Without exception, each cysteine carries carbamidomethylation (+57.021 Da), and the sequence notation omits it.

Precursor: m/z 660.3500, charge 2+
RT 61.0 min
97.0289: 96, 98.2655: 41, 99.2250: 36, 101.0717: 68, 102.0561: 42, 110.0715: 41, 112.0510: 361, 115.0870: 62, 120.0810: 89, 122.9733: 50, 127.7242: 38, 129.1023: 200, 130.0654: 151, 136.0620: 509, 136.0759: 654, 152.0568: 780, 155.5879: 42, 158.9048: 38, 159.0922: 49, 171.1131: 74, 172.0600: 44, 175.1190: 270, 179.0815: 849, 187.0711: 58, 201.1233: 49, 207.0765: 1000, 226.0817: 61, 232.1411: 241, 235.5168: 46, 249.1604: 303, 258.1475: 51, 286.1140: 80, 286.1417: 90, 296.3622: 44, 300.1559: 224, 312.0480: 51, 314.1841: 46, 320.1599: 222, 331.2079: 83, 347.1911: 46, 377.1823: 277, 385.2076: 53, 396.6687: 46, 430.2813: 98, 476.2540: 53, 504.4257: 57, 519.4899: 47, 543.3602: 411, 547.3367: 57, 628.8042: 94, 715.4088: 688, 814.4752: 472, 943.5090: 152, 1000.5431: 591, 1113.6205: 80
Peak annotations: y1 175.1190, y2 232.1411, y3 331.2079, y4 430.2813, y5 543.3602, y7 715.4088, y8 814.4752, y9 943.5090, y10 1000.5431, y11 1113.6205, b1 207.0765, b2 320.1599, b3 377.1823, y3-NH3 314.1841, a1 179.0815, internal-IG 171.1131, internal-GE 187.0711, internal-GEV 286.1417, internal-IGE 300.1559, internal-VGDI 385.2076, immonium E 102.0561, immonium Y 136.0759
Putative peptide: [Carbamyl]-YIGEVGDIVVGR
Probability correct: 99%
Modifications: carbamylation on the N-terminus
Chemical formula: C58H94N16O19
Backbone bonds with an ion: 10 of 11
Source protein: Exosome complex component RRP4 (EXOSC2, Q13868)
Organism: Homo sapiens
Neutral mass: 1318.685 Da
Order not shown by the fragments: G6-D7

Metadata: Material from Homo sapiens was analysed. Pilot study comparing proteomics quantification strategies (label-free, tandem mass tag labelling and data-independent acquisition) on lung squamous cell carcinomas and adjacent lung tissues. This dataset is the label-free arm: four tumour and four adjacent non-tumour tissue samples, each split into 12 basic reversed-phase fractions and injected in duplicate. Sample conditions: material: lung tissue; clinical group: lung squamous cell carcinoma tumor; method: label-free LC-MS/MS, Q Exactive, basic reversed-phase fractionation; fraction: bRPLC fraction 05. For digestion, trypsin was used. Fragmentation was done with HCD.